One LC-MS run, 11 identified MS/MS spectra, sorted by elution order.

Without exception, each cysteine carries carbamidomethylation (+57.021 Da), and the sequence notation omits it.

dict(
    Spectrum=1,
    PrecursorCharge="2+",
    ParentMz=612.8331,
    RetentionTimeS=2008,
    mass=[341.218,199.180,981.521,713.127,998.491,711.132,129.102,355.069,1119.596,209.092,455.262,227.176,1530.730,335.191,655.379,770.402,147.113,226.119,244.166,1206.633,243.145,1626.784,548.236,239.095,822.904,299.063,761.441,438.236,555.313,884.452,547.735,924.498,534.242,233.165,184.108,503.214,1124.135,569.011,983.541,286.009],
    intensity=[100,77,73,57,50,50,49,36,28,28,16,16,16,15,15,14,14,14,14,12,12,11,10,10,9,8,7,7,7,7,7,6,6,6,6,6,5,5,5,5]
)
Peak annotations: {"y1-H2O+": 129.102, "y1+": 147.113, "a2+": 199.180, "b2+": 227.176, "y2+": 244.166, "b3+": 341.218, "b4-NH3+": 438.236, "b4+": 455.262, "y6+": 655.379, "b7+": 770.402, "b8+": 884.452, "y9+": 998.491}
Proposed sequence: LINNDSINPPK (very strong, 99%)
Monoisotopic mass: 1223.6510 Da
Bond coverage: 8 of 10

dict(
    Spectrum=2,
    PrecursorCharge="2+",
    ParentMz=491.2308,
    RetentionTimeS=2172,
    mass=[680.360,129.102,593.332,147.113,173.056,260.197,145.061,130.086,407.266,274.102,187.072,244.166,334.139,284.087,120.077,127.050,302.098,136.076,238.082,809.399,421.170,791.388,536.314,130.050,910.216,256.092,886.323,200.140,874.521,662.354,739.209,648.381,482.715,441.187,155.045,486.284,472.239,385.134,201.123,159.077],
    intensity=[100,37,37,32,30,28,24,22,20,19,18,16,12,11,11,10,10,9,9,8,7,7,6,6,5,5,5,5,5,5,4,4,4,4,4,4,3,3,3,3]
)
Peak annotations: {"y1-H2O+": 129.102, "y1-NH3+": 130.086, "a2+": 145.061, "y1+": 147.113, "b2-H2O+": 155.045, "int GE-CO": 159.077, "b2+": 173.056, "int GE": 187.072, "y2+": 260.197, "a3+": 274.102, "b3-H2O+": 284.087, "b3+": 302.098, "int GEF": 334.139, "y3+": 407.266, "int SGEF": 421.170, "prec-NH3++": 482.715, "y4+": 536.314, "y5+": 593.332, "y6-H2O+": 662.354, "y6+": 680.360, "y7-H2O+": 791.388, "y7+": 809.399}
Proposed sequence: DGESGEFLK (very strong, 99%)
Monoisotopic mass: 980.4451 Da
Bond coverage: 7 of 8

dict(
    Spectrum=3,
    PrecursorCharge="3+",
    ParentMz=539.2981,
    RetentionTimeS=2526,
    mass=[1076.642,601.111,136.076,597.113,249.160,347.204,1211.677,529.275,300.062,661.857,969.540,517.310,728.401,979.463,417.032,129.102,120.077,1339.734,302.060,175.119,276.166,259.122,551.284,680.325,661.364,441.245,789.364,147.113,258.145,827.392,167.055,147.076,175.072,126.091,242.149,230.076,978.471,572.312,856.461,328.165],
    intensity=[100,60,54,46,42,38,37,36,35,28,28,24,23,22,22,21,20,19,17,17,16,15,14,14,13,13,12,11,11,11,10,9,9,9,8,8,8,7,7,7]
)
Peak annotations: {"imm. Y": 136.076, "y1+": 175.119, "a2+": 249.160, "y4+": 529.275, "y11-H2O++": 661.364, "y11-NH3++": 661.857, "y6+": 728.401, "y7+": 856.461, "y8+": 969.540, "y10+": 1211.677, "y11+": 1339.734}
Proposed sequence: YLQLELQAKPQER (very strong, 99%)
Monoisotopic mass: 1614.8730 Da
Bond coverage: 7 of 12

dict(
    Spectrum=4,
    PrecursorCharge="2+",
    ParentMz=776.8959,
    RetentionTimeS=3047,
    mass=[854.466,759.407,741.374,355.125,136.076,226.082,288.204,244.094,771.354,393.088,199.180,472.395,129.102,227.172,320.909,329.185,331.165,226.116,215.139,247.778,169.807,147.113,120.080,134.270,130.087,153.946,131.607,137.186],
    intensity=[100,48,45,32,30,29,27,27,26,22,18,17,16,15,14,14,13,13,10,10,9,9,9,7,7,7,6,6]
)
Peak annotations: {"y1-H2O+": 129.102, "y1-NH3+": 130.087, "imm. Y": 136.076, "y1+": 147.113, "int IT": 215.139, "b2-H2O+": 226.082, "b2+": 244.094, "b3-H2O+": 355.125, "y6+": 741.374, "y7+": 854.466}
Proposed sequence: ENELNVITTQTYK (strong, 90%)
Monoisotopic mass: 1551.7781 Da
Bond coverage: 4 of 12

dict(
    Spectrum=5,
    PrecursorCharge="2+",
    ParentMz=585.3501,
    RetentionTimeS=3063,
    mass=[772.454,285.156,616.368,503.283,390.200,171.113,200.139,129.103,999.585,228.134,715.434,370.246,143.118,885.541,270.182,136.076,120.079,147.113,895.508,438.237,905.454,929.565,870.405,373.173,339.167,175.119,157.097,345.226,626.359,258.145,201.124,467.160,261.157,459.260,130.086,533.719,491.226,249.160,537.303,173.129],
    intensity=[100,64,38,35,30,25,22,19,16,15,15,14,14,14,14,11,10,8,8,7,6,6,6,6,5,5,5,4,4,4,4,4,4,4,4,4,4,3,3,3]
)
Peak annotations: {"y1-H2O+": 129.103, "y1-NH3+": 130.086, "a2+": 143.118, "y1+": 147.113, "int GV": 157.097, "b2+": 171.113, "int NL-CO": 200.139, "int NL": 228.134, "y2-H2O+": 258.145, "int LGV": 270.182, "b3+": 285.156, "y3-NH3+": 373.173, "y3+": 390.200, "b5-NH3+": 438.237, "y4+": 503.283, "b6-NH3+": 537.303, "y5+": 616.368, "y6+": 715.434, "y7+": 772.454, "y8+": 885.541, "y9+": 999.585}
Proposed sequence: VANLGVIINEK (very strong, 99%)
Monoisotopic mass: 1168.6816 Da
Bond coverage: 8 of 10

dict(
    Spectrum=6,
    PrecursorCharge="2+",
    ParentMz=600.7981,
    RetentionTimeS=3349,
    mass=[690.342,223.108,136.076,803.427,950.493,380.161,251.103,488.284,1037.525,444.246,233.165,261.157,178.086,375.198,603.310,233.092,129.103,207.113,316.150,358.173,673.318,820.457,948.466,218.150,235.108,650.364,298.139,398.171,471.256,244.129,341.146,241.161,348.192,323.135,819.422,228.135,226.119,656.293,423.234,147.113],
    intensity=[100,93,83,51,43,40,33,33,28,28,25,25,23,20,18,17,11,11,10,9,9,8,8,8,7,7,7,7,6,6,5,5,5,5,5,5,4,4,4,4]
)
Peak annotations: {"y1-H2O+": 129.103, "imm. Y": 136.076, "y1+": 147.113, "int SF-CO": 207.113, "a2+": 223.108, "int LN": 228.135, "b2-H2O+": 233.092, "int SF": 235.108, "y2-NH3+": 244.129, "b2+": 251.103, "y2+": 261.157, "int LSD-H2O": 298.139, "int LSD": 316.150, "int SFL": 348.192, "y3-NH3+": 358.173, "y3+": 375.198, "b3-H2O+": 380.161, "b3+": 398.171, "y4-NH3+": 471.256, "y4+": 488.284, "y5+": 603.310, "y6-NH3+": 673.318, "y6+": 690.342, "y7+": 803.427, "y8+": 950.493, "y9+": 1037.525}
Proposed sequence: YSFLSDLNNK (very strong, 99%)
Monoisotopic mass: 1199.5823 Da
Bond coverage: 9 of 9

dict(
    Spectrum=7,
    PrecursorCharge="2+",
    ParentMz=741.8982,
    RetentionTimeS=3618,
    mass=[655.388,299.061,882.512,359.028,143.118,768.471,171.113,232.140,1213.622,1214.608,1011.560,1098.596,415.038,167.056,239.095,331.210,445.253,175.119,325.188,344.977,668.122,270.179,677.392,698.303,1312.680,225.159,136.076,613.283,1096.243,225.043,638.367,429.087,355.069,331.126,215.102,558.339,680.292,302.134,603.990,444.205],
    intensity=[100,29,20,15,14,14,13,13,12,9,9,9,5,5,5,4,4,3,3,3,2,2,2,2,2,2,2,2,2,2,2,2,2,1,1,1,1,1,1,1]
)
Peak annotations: {"a2+": 143.118, "b2+": 171.113, "y1+": 175.119, "int VD": 215.102, "y2+": 232.140, "b3+": 270.179, "int VDS": 302.134, "int NLP": 325.188, "int SEN": 331.126, "y3+": 331.210, "y4+": 445.253, "y5+": 558.339, "y6-NH3+": 638.367, "y6+": 655.388, "b7-NH3+": 698.303, "y7+": 768.471, "y8+": 882.512, "y9+": 1011.560, "y10+": 1098.596, "y11+": 1213.622, "y12+": 1312.680}
Proposed sequence: GIVDSENLPLNVGR (very strong, 99%)
Monoisotopic mass: 1481.7838 Da
Bond coverage: 12 of 13

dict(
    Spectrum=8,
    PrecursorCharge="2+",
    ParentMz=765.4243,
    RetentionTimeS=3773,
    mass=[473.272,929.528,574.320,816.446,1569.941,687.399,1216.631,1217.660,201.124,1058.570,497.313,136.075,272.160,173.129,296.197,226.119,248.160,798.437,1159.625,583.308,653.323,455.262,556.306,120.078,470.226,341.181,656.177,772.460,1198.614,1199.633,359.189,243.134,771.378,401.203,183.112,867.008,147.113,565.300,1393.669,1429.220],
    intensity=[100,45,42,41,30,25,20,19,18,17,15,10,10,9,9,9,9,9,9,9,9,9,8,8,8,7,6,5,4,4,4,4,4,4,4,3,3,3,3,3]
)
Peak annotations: {"y1+": 147.113, "a2+": 173.129, "b2-H2O+": 183.112, "b2+": 201.124, "int PQ": 226.119, "int EL": 243.134, "y2+": 248.160, "int LGT": 272.160, "b3-H2O+": 296.197, "y3-NH3+": 359.189, "int LGTE": 401.203, "y4-H2O+": 455.262, "y4+": 473.272, "y5-H2O+": 556.306, "y5+": 574.320, "b6-H2O+": 583.308, "y6+": 687.399, "y7-H2O+": 798.437, "y7+": 816.446, "y8+": 929.528, "y9+": 1058.570, "y10+": 1159.625, "y11+": 1216.631}
Proposed sequence: LSLGTELEITPQTK (very strong, 99%)
Monoisotopic mass: 1528.8348 Da
Bond coverage: 11 of 13

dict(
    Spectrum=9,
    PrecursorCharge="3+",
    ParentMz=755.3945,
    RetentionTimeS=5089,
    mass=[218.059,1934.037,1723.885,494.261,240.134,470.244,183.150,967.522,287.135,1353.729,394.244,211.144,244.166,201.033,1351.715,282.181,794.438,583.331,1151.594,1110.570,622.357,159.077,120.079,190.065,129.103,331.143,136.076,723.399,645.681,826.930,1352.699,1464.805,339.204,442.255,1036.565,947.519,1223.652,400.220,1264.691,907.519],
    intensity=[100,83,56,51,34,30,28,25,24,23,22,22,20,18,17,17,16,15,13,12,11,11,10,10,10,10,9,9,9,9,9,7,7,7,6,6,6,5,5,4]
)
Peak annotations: {"y1-H2O+": 129.103, "imm. Y": 136.076, "int IP-CO": 183.150, "a2+": 190.065, "int IP": 211.144, "b2+": 218.059, "int PLA": 282.181, "b3+": 331.143, "int PLAG": 339.204, "int PLAGM": 470.244, "y4+": 494.261, "int PLAGMI": 583.331, "y5+": 622.357, "y6+": 723.399, "y7+": 794.438, "y15++": 826.930, "y8+": 907.519, "y18++": 967.522, "y9+": 1036.565, "y10+": 1151.594, "y11+": 1264.691, "y12+": 1351.715, "y13+": 1464.805, "y16+": 1723.885, "y18+": 1934.037}
Proposed sequence: GCIPLAGMISIDELATKPSYK (very strong, 99%)
Monoisotopic mass: 2263.1592 Da
Bond coverage: 14 of 20

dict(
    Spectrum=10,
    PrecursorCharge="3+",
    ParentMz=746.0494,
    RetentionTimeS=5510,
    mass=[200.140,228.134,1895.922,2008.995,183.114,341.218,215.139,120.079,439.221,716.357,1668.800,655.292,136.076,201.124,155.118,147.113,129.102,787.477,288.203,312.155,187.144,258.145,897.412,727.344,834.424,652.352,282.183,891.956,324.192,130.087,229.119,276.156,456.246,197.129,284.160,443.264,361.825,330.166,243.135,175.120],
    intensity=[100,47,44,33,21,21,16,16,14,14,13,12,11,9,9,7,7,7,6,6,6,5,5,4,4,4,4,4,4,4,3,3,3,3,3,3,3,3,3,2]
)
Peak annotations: {"y1-H2O+": 129.102, "y1-NH3+": 130.087, "imm. Y": 136.076, "y1+": 147.113, "int IT-CO": 187.144, "int IT-H2O": 197.129, "a2+": 200.140, "int ID-CO": 201.124, "int IT": 215.139, "b2+": 228.134, "int ID": 229.119, "int IE": 243.135, "y2-H2O+": 258.145, "y2+": 276.156, "int DIT-H2O": 312.155, "b3-NH3+": 324.192, "int DIT": 330.166, "b3+": 341.218, "y3+": 439.221, "b4+": 456.246, "y5+": 655.292, "y12++": 727.344, "y7+": 897.412, "y16+": 1895.922, "y17+": 2008.995}
Proposed sequence: NLIDITLNEANKIESEYEK (very strong, 99%)
Monoisotopic mass: 2235.1271 Da
Bond coverage: 9 of 18

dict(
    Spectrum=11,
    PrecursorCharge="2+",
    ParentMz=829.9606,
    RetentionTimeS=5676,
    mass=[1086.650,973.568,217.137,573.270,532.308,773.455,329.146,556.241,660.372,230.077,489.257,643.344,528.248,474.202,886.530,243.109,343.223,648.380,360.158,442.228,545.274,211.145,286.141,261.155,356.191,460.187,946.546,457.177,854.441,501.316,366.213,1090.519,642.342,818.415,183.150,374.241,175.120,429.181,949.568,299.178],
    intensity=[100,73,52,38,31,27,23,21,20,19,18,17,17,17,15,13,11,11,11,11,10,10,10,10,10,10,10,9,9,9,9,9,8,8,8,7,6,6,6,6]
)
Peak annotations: {"a2+": 217.137, "int DN": 230.077, "y2+": 261.155, "int DNV": 329.146, "b3+": 360.158, "y3+": 374.241, "int IDNV": 442.228, "b4-NH3+": 457.177, "b4+": 474.202, "y5+": 532.308, "a5+": 545.274, "b5-NH3+": 556.241, "b5+": 573.270, "y6-NH3+": 643.344, "y6+": 660.372, "y7+": 773.455, "y8+": 886.530, "y9+": 973.568, "y10+": 1086.650}
Proposed sequence: MIDNVISLIQGTLNK (very strong, 99%)
Monoisotopic mass: 1657.9073 Da
Bond coverage: 10 of 14

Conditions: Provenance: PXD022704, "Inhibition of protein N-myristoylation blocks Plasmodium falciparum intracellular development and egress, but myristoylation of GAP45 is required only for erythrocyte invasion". The sample was obtained from Plasmodium falciparum 3D7. Saponin-lysed parasites; YnMyr-labelled proteins clicked to AzTB biotin, neutravidin-enriched, reduced, alkylated, on-bead trypsin digested, StageTip desalted; nanoLC C18 50 cm, Q Exactive DDA HCD, label-free quantification. The sample: strain: 3D7; material: schizont-stage parasites (saponin-lysed infected erythrocytes); treatment: vehicle (DMSO); time: 11 hours labelling, 34 to 45 hours post-invasion; medium: RPMI 1640 with Albumax II; extract: YnMyr-labelled proteins, neutravidin enriched. Protease: trypsin. The experiment used Q Exactive as its mass spectrometer.